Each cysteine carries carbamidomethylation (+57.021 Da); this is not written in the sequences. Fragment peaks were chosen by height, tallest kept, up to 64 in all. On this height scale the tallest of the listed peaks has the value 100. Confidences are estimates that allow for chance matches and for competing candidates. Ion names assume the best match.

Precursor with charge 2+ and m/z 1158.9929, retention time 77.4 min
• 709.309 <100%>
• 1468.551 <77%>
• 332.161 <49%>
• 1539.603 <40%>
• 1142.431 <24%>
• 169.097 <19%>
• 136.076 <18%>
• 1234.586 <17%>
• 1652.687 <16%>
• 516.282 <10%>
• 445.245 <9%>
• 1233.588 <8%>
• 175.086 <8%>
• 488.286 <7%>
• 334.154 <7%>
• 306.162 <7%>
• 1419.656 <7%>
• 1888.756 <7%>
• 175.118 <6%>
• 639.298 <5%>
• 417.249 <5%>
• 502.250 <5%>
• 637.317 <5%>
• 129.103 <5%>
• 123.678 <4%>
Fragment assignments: 175.118 y1 | 709.309 y5 | 1142.431 y9 | 1468.551 y12 | 1539.603 y13 | 1652.687 y14 | 334.154 b2 | 502.250 b4 | 306.162 a2 | 169.097 internal-PA | 332.161 internal-PAY | 445.245 internal-PAYI | 516.282 internal-PAYIA | 136.076 imm. Y
Peptide candidates:
#1 FWPAYIAPNDGCTDPCNYR	90%
Mods: only the fixed ones
Theoretical neutral mass: 2315.9728 Da
Precursor error: -0.7 ppm
Share of listed intensity explained: 83%
Cleavages seen: 8 of 18
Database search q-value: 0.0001
From protein: Beta-galactosidase (TBG5, E3UVW7)
Protein positions: 668-686
Protein's organism: Solanum lycopersicum
Order taken from the database: F1-W2, P3-A4, P8-D10, G11-D14, P15-Y18

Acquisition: The specimen is from Solanum lycopersicum. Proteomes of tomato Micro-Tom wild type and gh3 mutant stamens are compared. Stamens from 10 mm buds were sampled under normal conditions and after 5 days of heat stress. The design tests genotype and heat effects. Stamens ground, lysed in SDT buffer, FASP tryptic digestion, nano-UPLC coupled to Q Exactive Plus orbitrap mass spectrometer. The sample: strain: Micro-Tom; material: stamens from 10 mm floral buds. Digest: trypsin.